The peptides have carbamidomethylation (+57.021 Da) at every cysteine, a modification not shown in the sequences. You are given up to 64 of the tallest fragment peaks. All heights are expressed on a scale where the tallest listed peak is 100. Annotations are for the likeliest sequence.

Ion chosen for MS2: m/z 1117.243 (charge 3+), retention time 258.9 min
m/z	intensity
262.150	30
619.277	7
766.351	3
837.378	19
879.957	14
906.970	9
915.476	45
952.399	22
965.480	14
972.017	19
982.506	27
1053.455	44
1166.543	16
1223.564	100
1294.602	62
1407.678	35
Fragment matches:
y2 +SR: 262.15
y6: 619.28
y7 +F: 766.35
y8 +A: 837.38
y9 +D: 952.40
y10 +T: 1053.46
y11 +L: 1166.54
y12 +G: 1223.56
y13 +A: 1294.60
y14 +L: 1407.68
b9: 982.51
b17^2: 879.96
b18^2 +A: 915.48
b19^2 +I: 972.02
b9-NH3: 965.48
b18-NH3^2: 906.97
Top candidate: QLGGQLRDNPPPGVSLEAILAGLTDAFNGADSR (confidence 90%)
Monoisotopic mass: 3348.7062 Da | Backbone bonds with an ion: 13 of 32 | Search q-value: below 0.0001 | Observed mass: 3348.707 Da | Order taken from the database: Q1-N9, P10-E17, N28-D31, S32-R33

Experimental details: The sample was sourced from Pseudomonas putida KT2440. Sample conditions: strain: PaW85 (KT2440 isogenic); material: whole cells; genotype: truA deletion; medium: M9 glucose + casamino acids; time: mid-log phase. The proteins had been digested by trypsin. The mass spectrometer used for acquisition was LTQ Orbitrap XL.